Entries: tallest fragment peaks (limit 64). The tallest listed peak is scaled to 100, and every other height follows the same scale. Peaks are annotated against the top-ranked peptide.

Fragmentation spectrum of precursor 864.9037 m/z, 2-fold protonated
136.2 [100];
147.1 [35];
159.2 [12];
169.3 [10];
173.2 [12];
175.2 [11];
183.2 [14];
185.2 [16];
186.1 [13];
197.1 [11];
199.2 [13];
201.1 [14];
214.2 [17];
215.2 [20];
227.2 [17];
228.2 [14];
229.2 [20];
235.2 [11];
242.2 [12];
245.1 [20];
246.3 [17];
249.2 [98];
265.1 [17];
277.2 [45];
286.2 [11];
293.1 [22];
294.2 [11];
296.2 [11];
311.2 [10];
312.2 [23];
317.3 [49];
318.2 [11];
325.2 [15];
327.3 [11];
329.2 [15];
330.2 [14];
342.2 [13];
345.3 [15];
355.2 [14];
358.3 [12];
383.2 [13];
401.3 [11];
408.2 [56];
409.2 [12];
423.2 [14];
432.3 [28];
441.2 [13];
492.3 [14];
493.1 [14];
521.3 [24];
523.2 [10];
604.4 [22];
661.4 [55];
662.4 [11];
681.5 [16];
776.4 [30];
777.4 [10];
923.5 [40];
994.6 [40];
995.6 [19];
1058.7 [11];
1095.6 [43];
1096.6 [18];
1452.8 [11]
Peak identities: y(1) +K 147.1; y(3) +GL 317.3; y(4) +D 432.3; y(6) +GD 604.4; y(7) +G 661.4; y(8) +D 776.4; y(9) +F 923.5; y(10) +A 994.6; y(11) +T 1095.6; y(14) +EDL 1452.8; b(2) +IY 277.2; b(4) +ED 521.3; y(2)-H2O 242.2; a(2) 249.2; imm(Y) 136.2; y(8) 13C 777.4; y(10) 13C 995.6; y(11) 13C 1096.6
Peptide candidates:
* IYEDLTAFDGGDDGLK: 0.99
Mods: none | Theoretical neutral mass: 1727.7890 Da | Mass error: +2.2 ppm | Bonds covered: 11 of 15 | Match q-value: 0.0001 | From protein: peptide chain release factor N(5)-glutamine methyltransferase (LOC409833, A0A7M7R769) | Residues: 270-285 | Protein's organism: Apis mellifera | Precursor neutral mass: 1727.793 Da | Residues the ladder does not order: I1-Y2, E3-D4, G11-D12, G14-L15

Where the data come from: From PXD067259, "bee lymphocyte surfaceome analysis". The sample analysed here came from Apis mellifera. The sample: material: hemocytes; extract: cell-surface tryptic shaving peptides. Cleaved with trypsin. The instrument in this experiment was Orbitrap Exploris 240; ions were fragmented by HCD. Fragments were measured at unit resolution, so match them within 0.5 m/z.